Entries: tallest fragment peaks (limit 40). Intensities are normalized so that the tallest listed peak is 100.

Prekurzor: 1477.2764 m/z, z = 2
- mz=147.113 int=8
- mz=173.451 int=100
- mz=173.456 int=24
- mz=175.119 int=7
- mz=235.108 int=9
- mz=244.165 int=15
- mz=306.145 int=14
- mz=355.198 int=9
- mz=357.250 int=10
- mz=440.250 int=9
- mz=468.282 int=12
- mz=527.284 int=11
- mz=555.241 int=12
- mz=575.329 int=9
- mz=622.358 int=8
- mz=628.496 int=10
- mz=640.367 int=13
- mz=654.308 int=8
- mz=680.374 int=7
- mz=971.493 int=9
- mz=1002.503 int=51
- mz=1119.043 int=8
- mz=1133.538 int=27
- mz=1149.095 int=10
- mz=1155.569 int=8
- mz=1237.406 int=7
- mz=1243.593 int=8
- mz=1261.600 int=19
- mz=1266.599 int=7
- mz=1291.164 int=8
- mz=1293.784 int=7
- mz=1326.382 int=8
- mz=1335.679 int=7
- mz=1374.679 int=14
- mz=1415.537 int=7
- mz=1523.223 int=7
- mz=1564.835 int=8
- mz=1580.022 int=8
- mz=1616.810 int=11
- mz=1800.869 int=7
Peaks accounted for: 175.12 -> y1, 575.33 -> y4, 1002.50 -> y8, 1133.54 -> y9, 1261.60 -> y10, 1374.68 -> y11, 1616.81 -> y13, 1243.59 -> y10-18, 440.25 -> b5-18, 527.28 -> b6-18, 640.37 -> b7-18, 680.37 -> int(PNLQNI)
Candidates:
  TALATSLPNLQNIELIQMPTNDTWIR | fairly high
PTMs: none | Cleavages seen: 7 of 25 | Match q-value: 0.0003 | Source protein: Agmatine deiminase family protein (SMUL_2216, A0AA86AN66) | Residues: 58-83 | Taxon: Sulfurospirillum multivorans | Order taken from the database: T1-I13, E14-L15, P19-D22, T23-I25

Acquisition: Species listed for the study: Sulfurospirillum multivorans and Sulfurospirillum cavolei NBRC 109482. Recorded for this sample: material: cells; extract: crude extract, short SDS gel cleanup. Proteins were cut into peptides with trypsin. Spectra were acquired by HCD fragmentation; the instrument was Orbitrap Fusion.